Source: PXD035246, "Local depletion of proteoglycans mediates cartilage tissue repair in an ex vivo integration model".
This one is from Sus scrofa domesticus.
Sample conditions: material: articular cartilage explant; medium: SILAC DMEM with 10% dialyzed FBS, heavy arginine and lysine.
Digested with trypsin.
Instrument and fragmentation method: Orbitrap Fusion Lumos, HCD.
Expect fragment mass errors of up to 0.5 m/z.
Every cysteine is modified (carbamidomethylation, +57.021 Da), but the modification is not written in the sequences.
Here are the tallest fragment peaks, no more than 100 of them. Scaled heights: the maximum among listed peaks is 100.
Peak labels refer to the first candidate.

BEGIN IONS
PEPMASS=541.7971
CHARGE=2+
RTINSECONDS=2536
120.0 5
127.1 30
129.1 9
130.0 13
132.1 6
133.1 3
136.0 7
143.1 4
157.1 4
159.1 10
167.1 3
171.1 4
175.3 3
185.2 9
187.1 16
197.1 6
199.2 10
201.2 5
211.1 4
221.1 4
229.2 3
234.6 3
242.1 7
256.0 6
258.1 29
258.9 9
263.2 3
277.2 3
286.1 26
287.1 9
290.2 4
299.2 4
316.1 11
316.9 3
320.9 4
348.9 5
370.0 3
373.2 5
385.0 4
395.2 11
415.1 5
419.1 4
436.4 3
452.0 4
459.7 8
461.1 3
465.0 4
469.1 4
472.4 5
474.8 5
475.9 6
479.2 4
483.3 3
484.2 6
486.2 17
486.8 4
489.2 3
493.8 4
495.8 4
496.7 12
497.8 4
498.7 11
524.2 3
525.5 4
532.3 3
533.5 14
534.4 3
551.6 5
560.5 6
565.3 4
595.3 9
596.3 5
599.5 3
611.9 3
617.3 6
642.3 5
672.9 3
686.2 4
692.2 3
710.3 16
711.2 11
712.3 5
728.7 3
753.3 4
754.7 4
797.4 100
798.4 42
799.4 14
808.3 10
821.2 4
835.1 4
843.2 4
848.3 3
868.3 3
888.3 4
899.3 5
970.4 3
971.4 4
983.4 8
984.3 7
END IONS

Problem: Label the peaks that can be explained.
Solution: 797.4 [y7], 798.4 [y7 13C], 258.1 [a2], 286.1 [b2], 710.3 [y6], 395.2 [y3], 159.1 [immonium W], 595.3 [y5], 185.2 [y1], 983.4 [y8], 373.2 [b3], 596.3 [y5 13C], 479.2 [y4-NH3], 167.1 [y1-H2O]

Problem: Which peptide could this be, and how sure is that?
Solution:
* VWSDVTPLR[+10.0083] [near certain]